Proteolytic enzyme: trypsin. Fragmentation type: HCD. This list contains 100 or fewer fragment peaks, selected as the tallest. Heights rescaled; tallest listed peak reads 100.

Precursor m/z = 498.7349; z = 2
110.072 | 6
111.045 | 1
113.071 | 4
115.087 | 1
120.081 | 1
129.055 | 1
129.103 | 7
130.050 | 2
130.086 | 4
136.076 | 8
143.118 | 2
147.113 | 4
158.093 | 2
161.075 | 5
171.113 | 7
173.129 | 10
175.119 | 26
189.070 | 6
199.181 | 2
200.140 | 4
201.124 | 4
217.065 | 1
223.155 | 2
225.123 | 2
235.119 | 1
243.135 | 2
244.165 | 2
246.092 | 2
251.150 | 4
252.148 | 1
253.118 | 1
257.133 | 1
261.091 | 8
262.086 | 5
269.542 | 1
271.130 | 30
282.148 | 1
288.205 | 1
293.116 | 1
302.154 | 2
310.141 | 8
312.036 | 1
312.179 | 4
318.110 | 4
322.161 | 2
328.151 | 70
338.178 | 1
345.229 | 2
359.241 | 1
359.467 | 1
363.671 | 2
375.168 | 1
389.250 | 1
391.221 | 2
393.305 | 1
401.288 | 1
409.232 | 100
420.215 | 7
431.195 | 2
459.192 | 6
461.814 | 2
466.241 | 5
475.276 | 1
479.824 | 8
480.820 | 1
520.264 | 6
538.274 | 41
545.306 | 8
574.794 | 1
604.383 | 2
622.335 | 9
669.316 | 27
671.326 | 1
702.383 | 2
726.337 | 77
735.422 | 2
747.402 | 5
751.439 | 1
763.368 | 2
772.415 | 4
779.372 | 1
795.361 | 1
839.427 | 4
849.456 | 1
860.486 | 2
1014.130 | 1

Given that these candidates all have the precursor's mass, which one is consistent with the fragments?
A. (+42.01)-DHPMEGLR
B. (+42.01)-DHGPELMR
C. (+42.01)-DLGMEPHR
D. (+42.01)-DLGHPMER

C

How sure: almost certain, 99%
Peak annotations: y1 at 175.12, y2 at 312.18, y3 at 409.23, y4 at 538.27, y5 at 669.32, y6 at 726.34, y6++ at 363.67, y7 at 839.43, y7++ at 420.22, b2 at 271.13, b3 at 328.15, b4 at 459.19, y1-NH3 at 158.09, y3-H2O at 391.22, y4-H2O at 520.26, b2-H2O at 253.12, b3-H2O at 310.14, a1 at 130.05, a2 at 243.14, a4 at 431.20, int LG-CO at 143.12, int GM-CO at 161.08, int LG at 171.11, int GM at 189.07, int PH at 235.12, int ME at 261.09, int LGM at 302.15, int GME at 318.11, immonium H at 110.07